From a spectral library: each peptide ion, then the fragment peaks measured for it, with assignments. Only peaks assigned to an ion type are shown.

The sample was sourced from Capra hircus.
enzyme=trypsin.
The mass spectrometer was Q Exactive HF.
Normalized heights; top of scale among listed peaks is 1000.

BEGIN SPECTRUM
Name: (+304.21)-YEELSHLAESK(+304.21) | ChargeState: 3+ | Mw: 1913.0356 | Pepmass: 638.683
[102.0547,61] "imm E"
[110.0713,1000] "imm H"
[136.0758,28] "imm Y"
[197.1040,56] "internal SH-CO"
[223.1557,42] "internal HL-CO"
[225.0990,41] "internal SH"
[251.1505,36] "internal HL"
[259.0911,21] "internal EE"
[305.2085,100] "cleaved tag"
[338.1837,34] "internal LSH"
[440.2769,39] "a1+"
[451.3119,112] "y1+"
[468.2722,101] "b1+"
[523.2669,46] "b6-H2O++"
[532.2704,63] "b6++"
[538.3485,68] "y2+"
[588.8092,20] "b7++"
[597.3166,101] "b2+"
[649.3804,18] "y3-H2O+"
[667.3930,48] "y3+"
[698.3622,47] "a3+"
[726.3570,257] "b3+"
[738.4274,120] "y4+"
[839.4404,135] "b4+"
[851.5065,48] "y5+"
[898.4813,43] "a5+"
[908.4631,202] "b5-H2O+"
[926.4745,223] "b5+"
END SPECTRUM
ID confidence: 0.99